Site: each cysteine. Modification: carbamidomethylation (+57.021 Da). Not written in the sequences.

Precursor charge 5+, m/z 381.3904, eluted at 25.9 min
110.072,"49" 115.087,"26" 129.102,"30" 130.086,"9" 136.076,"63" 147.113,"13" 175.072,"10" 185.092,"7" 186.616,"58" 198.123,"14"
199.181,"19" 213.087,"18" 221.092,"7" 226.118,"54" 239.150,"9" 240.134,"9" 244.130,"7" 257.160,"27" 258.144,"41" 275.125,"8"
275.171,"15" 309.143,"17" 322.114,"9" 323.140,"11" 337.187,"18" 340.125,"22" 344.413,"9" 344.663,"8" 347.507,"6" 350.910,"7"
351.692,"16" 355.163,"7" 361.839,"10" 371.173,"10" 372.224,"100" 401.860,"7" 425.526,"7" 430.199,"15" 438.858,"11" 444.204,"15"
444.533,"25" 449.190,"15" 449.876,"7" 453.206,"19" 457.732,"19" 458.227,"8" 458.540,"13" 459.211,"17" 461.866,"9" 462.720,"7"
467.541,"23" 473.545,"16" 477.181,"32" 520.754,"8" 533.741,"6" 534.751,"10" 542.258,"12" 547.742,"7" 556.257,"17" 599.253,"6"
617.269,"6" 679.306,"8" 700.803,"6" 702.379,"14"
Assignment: DSHHPARTAHYGSLPQK with an M+1 precursor
Probability: 35%
Other contenders: DSHHPAR[Deamidated]TAHYGSLPQK (25%)
The extra dalton could be deamidation or an isotope peak.
Peak labels, taking the likeliest candidate: {"y3": 372.224, "imm. Y": 136.076, "y3 2+": 186.616, "int PQ": 226.118, "imm. H": 110.072, "y2-NH3": 258.144, "b4": 477.181, "y1-H2O": 129.102, "y2-H2O": 257.160, "b3": 340.125, "int SHHP": 459.211, "b12 3+": 444.204, "a4": 449.190, "y2": 275.171, "int PQ-CO": 198.123, "y1": 147.113, "b6 2+": 323.140, "a2": 175.072, "b3-H2O": 322.114, "y1-NH3": 130.086, "int HH": 275.125, "int YG": 221.092, "b13-NH3 2+": 700.803}

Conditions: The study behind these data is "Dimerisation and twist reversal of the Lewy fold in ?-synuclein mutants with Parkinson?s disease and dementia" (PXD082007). Organism: Homo sapiens. The sample: material: brain; extract: sarkosyl-insoluble fraction; method: label-free LC-MS/MS, Q Exactive Plus. Digest: trypsin. Peptide fragmentation: HCD.